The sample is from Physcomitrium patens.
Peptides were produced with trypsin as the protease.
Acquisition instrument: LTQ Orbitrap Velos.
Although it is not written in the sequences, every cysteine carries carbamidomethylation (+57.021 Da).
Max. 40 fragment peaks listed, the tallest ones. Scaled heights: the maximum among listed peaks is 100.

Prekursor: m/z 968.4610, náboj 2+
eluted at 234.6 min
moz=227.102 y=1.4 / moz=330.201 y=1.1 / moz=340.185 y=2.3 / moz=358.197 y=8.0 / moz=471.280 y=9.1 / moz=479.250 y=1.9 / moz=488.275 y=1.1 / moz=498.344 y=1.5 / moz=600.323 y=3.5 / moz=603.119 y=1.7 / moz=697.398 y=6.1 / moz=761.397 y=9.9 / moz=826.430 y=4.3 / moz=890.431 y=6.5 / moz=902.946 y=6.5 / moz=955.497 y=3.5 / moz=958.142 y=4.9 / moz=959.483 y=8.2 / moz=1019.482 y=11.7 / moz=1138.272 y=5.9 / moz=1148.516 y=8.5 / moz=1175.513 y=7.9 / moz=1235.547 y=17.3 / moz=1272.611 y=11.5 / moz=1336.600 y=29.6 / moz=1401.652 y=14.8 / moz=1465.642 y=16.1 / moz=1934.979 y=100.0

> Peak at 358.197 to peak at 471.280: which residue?
Gap: 113.083 | Match: leucine or isoleucine (L/I) | Residue mass: 113.084

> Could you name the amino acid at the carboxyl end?
R, that is, arginine.

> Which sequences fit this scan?
[Acetyl]-TTLLETSEEEPTM[Oxidation]AVAR
P(correct): 99%

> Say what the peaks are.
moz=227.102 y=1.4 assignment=b2-H2O / moz=330.201 y=1.1 assignment=a3 / moz=340.185 y=2.3 assignment=b3-H2O / moz=358.197 y=8.0 assignment=b3 / moz=471.280 y=9.1 assignment=b4 / moz=479.250 y=1.9 assignment=n/a / moz=488.275 y=1.1 assignment=n/a / moz=498.344 y=1.5 assignment=n/a / moz=600.323 y=3.5 assignment=b5 / moz=603.119 y=1.7 assignment=n/a / moz=697.398 y=6.1 assignment=y7-CH4SO / moz=761.397 y=9.9 assignment=y7 / moz=826.430 y=4.3 assignment=n/a / moz=890.431 y=6.5 assignment=y8 / moz=902.946 y=6.5 assignment=n/a / moz=955.497 y=3.5 assignment=n/a / moz=958.142 y=4.9 assignment=n/a / moz=959.483 y=8.2 assignment=n/a / moz=1019.482 y=11.7 assignment=y9 / moz=1138.272 y=5.9 assignment=n/a / moz=1148.516 y=8.5 assignment=y10 / moz=1175.513 y=7.9 assignment=b10 / moz=1235.547 y=17.3 assignment=y11 / moz=1272.611 y=11.5 assignment=n/a / moz=1336.600 y=29.6 assignment=y12 / moz=1401.652 y=14.8 assignment=y13-CH4SO / moz=1465.642 y=16.1 assignment=y13 / moz=1934.979 y=100.0 assignment=n/a

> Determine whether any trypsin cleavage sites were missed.
No.